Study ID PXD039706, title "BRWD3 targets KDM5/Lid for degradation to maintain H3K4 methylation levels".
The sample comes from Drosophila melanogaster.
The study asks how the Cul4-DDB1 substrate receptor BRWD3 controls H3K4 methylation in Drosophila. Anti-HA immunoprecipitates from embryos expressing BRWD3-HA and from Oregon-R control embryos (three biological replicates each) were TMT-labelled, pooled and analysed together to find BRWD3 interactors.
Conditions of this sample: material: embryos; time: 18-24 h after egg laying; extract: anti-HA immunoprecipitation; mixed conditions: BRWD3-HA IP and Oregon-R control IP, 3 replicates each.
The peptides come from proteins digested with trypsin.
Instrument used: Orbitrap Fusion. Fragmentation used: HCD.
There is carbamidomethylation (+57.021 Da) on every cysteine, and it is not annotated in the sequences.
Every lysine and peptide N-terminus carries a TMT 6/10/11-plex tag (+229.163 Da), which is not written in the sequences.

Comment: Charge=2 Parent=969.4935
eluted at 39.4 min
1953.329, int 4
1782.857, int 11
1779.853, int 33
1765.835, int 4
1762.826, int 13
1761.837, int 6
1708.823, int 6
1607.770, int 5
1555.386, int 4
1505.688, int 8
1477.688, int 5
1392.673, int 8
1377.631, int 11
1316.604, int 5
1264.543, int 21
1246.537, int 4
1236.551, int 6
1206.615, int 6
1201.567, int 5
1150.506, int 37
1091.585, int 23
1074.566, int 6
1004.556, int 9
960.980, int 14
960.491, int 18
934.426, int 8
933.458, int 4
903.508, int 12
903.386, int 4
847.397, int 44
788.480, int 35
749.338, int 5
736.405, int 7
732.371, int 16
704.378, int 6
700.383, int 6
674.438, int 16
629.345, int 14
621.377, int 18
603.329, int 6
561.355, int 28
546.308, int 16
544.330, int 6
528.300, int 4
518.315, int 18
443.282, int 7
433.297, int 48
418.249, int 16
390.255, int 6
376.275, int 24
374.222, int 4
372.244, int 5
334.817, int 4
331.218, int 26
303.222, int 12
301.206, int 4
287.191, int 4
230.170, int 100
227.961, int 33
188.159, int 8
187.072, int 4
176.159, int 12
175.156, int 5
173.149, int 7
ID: TSQGEDSTDNLQGK (firm, 99%)
Modifications: only the fixed ones; Elemental formula: C73[13C]8H134N20[15N]2O32; Error: -1.0 ppm; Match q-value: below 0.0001; Stretches of unproven order: none
What each peak is: int GE at 187.07; whole tag at 230.17; a(1) at 303.22; b(1) at 331.22; y(1) at 376.28; a(2) at 390.26; b(2) at 418.25; y(2) at 433.30; a(3) at 518.32; b(3)-18 at 528.30; y(3)-17 at 544.33; b(3) at 546.31; y(3) at 561.36; b(4) at 603.33; y(4) at 674.44; a(5) at 704.38; b(5) at 732.37; y(5) at 788.48; b(6) at 847.40; y(6) at 903.51; b(7) at 934.43; precursor-18^2 at 960.49; precursor-17^2 at 960.98; y(7) at 1004.56; y(8)-17 at 1074.57; y(8) at 1091.59; b(9) at 1150.51; y(9) at 1206.62; a(10) at 1236.55; b(10)-18 at 1246.54; b(10) at 1264.54; b(11) at 1377.63; y(11) at 1392.67; a(12) at 1477.69; b(12) at 1505.69; y(13) at 1607.77